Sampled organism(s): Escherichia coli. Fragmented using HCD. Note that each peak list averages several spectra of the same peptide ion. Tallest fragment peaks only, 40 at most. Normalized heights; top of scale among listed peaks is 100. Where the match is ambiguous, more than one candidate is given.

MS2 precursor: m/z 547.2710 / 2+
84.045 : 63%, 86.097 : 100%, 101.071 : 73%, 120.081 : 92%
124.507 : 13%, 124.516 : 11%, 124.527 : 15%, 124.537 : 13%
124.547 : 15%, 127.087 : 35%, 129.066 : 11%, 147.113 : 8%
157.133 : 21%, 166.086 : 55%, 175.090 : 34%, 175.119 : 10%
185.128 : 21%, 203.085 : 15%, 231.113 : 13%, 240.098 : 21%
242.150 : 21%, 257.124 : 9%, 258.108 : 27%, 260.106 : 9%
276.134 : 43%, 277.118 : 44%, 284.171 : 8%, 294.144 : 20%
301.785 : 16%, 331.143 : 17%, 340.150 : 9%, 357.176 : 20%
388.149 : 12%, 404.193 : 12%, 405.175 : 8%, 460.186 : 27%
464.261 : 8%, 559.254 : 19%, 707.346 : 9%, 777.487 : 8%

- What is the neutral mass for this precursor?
  1092.527 Da, found by subtracting 1.00728 from the m/z and multiplying the difference by 2.

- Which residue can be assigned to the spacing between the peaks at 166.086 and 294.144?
  A difference of 128.058 is observed; it matches glutamine (Q), residue mass 128.059.

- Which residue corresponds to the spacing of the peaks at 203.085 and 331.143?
  Here the gap is 128.058, a match for glutamine (Q) with its residue mass of 128.059.

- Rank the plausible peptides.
  #1 AMQEVLQQF: 0.99

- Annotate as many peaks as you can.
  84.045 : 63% [immonium E-H2O], 86.097 : 100% [immonium L/I], 101.071 : 73% [immonium Q], 120.081 : 92% [immonium F]
124.507 : 13% [unassigned], 124.516 : 11% [unassigned], 124.527 : 15% [unassigned], 124.537 : 13% [unassigned]
124.547 : 15% [unassigned], 127.087 : 35% [unassigned], 129.066 : 11% [unassigned], 147.113 : 8% [unassigned]
157.133 : 21% [unassigned], 166.086 : 55% [y1], 175.090 : 34% [a2], 175.119 : 10% [unassigned]
185.128 : 21% [unassigned], 203.085 : 15% [b2], 231.113 : 13% [unassigned], 240.098 : 21% [int. QE-H2O]
242.150 : 21% [int. LQ], 257.124 : 9% [int. QQ], 258.108 : 27% [int. QE], 260.106 : 9% [int. MQ]
276.134 : 43% [y2-H2O], 277.118 : 44% [y2-NH3], 284.171 : 8% [unassigned], 294.144 : 20% [y2]
301.785 : 16% [unassigned], 331.143 : 17% [b3], 340.150 : 9% [unassigned], 357.176 : 20% [int. QEV]
388.149 : 12% [unassigned], 404.193 : 12% [y3-H2O], 405.175 : 8% [y3-NH3], 460.186 : 27% [b4]
464.261 : 8% [unassigned], 559.254 : 19% [b5], 707.346 : 9% [unassigned], 777.487 : 8% [unassigned]

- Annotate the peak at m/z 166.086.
  The ion y1 accounts for m/z 166.086: the last residue (F), charge 1+.